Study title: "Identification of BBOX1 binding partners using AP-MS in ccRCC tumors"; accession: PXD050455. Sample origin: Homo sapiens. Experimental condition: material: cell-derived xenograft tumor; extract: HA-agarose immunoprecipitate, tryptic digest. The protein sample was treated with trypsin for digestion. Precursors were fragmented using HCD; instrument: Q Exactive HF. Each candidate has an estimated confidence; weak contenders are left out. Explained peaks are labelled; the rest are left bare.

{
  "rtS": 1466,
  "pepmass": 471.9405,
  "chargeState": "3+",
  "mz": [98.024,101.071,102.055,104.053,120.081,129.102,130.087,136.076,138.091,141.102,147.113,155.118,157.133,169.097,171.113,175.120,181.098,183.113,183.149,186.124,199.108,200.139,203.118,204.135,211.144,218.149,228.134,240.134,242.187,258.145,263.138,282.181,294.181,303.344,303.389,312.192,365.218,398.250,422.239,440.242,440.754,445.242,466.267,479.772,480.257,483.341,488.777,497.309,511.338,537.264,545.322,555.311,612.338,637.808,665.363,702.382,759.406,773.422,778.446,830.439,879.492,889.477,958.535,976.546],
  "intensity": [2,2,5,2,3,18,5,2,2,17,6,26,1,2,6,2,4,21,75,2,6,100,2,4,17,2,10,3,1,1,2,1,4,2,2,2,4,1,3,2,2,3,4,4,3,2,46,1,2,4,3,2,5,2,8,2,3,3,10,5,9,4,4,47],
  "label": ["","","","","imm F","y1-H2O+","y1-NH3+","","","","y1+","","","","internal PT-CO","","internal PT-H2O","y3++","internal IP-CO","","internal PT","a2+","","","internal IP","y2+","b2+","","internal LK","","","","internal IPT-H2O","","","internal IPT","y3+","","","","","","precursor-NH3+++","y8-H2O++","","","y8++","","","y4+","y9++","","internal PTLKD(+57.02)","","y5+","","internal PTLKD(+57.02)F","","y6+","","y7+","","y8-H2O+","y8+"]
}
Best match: NIPIPTLKD(+57.02)FAK
Confidence in the match: 80%
Other contenders: NIPIPTLK(+57.02)DFAK - 5%
From protein: Tropomodulin-3 (TMOD3, Q9NYL9)
Species: Homo sapiens